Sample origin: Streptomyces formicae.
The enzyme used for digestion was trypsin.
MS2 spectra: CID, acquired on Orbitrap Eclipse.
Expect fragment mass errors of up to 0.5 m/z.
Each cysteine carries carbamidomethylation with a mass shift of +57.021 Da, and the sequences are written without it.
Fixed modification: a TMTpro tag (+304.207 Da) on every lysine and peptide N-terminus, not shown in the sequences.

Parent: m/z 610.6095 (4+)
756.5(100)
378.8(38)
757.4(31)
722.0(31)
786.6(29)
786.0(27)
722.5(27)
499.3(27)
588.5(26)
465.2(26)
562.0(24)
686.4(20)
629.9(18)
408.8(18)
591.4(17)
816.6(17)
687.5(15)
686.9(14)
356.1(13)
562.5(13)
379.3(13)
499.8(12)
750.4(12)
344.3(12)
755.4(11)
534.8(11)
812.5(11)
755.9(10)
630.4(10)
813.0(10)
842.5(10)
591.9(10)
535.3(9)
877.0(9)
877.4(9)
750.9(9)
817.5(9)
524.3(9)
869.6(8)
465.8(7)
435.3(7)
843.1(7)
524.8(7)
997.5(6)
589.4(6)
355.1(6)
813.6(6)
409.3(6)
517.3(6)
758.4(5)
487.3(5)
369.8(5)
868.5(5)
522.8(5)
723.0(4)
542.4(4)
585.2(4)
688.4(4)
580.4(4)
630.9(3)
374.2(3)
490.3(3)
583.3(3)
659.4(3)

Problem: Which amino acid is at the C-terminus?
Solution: Arginine [R].

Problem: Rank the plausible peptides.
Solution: LVAVEIDDVLAGALPATIQAR
Estimated confidence: 99%

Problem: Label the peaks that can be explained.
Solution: {"374.2": "y_3", "487.3": "y_4", "659.4": "y_6", "756.5": "y_7", "378.8": "y_7(2+)", "869.6": "y_8", "435.3": "y_8(2+)", "534.8": "y_11(2+)", "591.4": "y_12(2+)", "755.9": "y_15(2+)", "812.5": "y_16(2+)", "877.0": "y_17(2+)", "517.3": "b_2", "816.6": "b_5", "686.4": "b_10(2+)", "722.0": "b_11(2+)", "786.0": "b_13(2+)", "842.5": "b_14(2+)", "588.5": "b_3 or y_5", "757.4": "y_7 isotope", "817.5": "b_5 isotope"}

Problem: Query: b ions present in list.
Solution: b2, b5, b10, b11, b13 and b14.

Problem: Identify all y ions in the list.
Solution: y3, y4, y6, y7, y8, y11, y12, y15, y16 and y17.